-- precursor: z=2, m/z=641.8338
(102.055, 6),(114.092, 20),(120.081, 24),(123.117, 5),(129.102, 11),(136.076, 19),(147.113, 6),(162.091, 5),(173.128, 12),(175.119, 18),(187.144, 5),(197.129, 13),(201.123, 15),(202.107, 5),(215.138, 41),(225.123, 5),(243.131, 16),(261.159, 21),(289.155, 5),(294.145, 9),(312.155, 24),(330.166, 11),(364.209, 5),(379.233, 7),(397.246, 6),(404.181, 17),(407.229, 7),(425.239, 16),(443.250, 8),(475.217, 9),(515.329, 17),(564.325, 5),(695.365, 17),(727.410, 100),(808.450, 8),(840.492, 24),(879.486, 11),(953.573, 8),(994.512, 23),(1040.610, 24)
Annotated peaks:
ion	m/z
y1 +K	147.113
y4 +NFR	564.325
y5 +M	695.365
y6 +I	808.450
y7 +A	879.486
y8 +D	994.512
b2 +[+42.0106]-VF	289.155
b3 +D	404.181
b4 +A	475.217
y1-H2O	129.102
a1	114.092
a2	261.159
immonium F	120.081
Sequence: [+42.0106]-VFDAIMNFRK
Posterior probability: 85%
Not ruled out: none in contention
Modifications: acetylation on the N-terminus | Formula: C59H91N15O15S | Theoretical neutral mass: 1281.6540 Da | Precursor error: -0.7 ppm | Matched intensity: 29% | Source protein: Elongation factor 2 (Eef2, P58252) | Taxon: Mus musculus | Precursor neutral mass: 1281.653 Da

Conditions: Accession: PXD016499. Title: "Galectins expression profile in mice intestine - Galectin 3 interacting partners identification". The sample originates from Mus musculus. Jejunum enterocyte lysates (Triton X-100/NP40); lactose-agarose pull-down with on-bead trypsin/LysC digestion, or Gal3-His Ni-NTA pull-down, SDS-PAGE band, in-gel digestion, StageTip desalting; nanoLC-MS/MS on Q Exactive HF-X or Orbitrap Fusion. Digestion protease: trypsin. How were the ions fragmented? By HCD.